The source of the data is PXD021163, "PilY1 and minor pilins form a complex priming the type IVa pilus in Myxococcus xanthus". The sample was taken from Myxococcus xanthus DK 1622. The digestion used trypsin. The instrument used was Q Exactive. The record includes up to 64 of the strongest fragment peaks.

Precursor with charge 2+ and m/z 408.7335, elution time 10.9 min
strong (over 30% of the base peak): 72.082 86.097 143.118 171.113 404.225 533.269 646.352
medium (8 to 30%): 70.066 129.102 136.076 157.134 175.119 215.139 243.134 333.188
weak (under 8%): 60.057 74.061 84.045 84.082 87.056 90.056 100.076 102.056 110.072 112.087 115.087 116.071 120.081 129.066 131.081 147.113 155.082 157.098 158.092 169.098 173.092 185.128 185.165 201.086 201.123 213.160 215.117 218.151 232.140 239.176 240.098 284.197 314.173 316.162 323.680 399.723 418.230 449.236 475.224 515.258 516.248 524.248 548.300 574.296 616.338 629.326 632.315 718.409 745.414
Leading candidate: AVLEATGR
How sure: 99%
PTMs: none | Formula: C34H61N11O12 | Calculated mass: 815.4501 Da | Error: +2.9 ppm | Explained intensity: 82% | Neutral mass: 815.452 Da | Residues whose order the peaks leave open: none
Peak identities: 72.082 Imm-V; 74.061 Imm-T; 84.045 Imm-E-H2O; 86.097 Imm-L/I; 102.056 Imm-E; 112.087 Imm-R-NH3; 143.118 a2; 155.082 internal-AT-H2O; 158.092 y1-NH3; 171.113 b2; 173.092 internal-AT; 175.119 y1; 185.165 internal-VL-CO; 201.086 internal-EA; 213.160 internal-VL; 215.117 y2-NH3; 215.139 internal-LE-CO; 232.140 y2; 243.134 internal-LE; 284.197 b3; 314.173 internal-LEA; 316.162 y3-NH3; 323.680 y6++; 333.188 y3; 399.723 precursor-H2O++; 404.225 y4; 515.258 y5-H2O; 533.269 y5; 629.326 y6-NH3; 646.352 y6; 745.414 y7